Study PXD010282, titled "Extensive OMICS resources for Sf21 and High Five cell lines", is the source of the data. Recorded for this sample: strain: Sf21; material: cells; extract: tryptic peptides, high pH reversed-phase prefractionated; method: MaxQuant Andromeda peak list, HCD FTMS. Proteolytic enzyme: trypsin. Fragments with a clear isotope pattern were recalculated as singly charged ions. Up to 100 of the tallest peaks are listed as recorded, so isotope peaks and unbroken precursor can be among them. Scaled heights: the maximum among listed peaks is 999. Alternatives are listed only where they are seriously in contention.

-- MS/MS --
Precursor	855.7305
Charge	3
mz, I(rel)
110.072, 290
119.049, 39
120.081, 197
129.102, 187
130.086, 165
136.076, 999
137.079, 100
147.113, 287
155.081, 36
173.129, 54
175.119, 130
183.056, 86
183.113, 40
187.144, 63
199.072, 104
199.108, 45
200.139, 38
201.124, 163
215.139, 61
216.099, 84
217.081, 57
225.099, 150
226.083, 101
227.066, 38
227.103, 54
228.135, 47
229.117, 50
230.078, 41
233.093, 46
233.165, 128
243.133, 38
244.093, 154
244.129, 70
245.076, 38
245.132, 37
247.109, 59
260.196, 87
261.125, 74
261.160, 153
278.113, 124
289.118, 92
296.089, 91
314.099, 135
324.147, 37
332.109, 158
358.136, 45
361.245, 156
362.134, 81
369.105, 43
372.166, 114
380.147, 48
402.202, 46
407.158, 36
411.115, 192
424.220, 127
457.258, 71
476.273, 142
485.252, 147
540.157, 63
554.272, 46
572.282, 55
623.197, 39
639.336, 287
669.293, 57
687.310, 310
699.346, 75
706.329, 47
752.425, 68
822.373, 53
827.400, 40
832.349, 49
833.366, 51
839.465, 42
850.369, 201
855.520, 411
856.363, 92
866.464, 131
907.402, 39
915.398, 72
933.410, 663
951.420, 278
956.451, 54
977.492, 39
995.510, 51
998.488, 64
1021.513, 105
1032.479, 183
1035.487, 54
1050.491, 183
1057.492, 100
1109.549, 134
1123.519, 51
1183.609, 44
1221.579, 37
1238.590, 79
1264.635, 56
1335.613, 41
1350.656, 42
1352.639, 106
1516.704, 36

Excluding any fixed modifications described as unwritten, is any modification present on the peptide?
No modifications to list.

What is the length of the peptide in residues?
The peptide has 21 residues.

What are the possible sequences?
HSFISDYTVYNENENIYDTIK - near certain, 99%

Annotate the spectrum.
* 110.072 = imm(H)
* 120.081 = imm(F)
* 129.102 = y1-18
* 130.086 = y1-17
* 136.076 = imm(Y)
* 137.079 = imm(Y) iso1
* 147.113 = y1
* 173.129 = internal-IS-28
* 183.113 = internal-IS-18
* 187.144 = internal-TI-28
* 199.072 = internal-DT-18
* 200.139 = internal-NI-28
* 201.124 = internal-IS
* 215.139 = internal-TI
* 216.099 = internal-NE-28
* 217.081 = internal-DT
* 225.099 = b2
* 226.083 = internal-NE-18
* 228.135 = internal-NI
* 233.165 = internal-FI-28
* 243.133 = b4(2+)
* 244.093 = internal-NE
* 260.196 = y2
* 261.160 = internal-FI
* 278.113 = internal-YN
* 358.136 = internal-NEN
* 361.245 = y3
* 362.134 = internal-DYT-18
* 372.166 = b3
* 380.147 = internal-DYT
* 407.158 = internal-YNE
* 457.258 = a4
* 476.273 = y4
* 485.252 = b4
* 554.272 = b5-18
* 572.282 = b5
* 639.336 = y5
* 669.293 = b6-18
* 687.310 = b6
* 752.425 = y6
* 850.369 = b7
* 866.464 = y7
* 933.410 = b8-18
* 951.420 = b8
* 977.492 = y8-18
* 995.510 = y8
* 1032.479 = b9-18
* 1050.491 = b9
* 1109.549 = y9
* 1221.579 = y10-17
* 1238.590 = y10
* 1335.613 = y11-17
* 1352.639 = y11

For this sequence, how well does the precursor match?
The calculated m/z equals 855.7308; accordingly, the error equals -0.4 ppm.

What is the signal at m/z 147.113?
The identity of the m/z 147.113 peak is y1: the last residue (K), charge 1+.

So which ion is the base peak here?
m/z 136.076 = imm(Y); the immonium ion of tyrosine.

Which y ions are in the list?
y1, y2, y3, y4, y5, y6, y7, y8, y9, y10 and y11.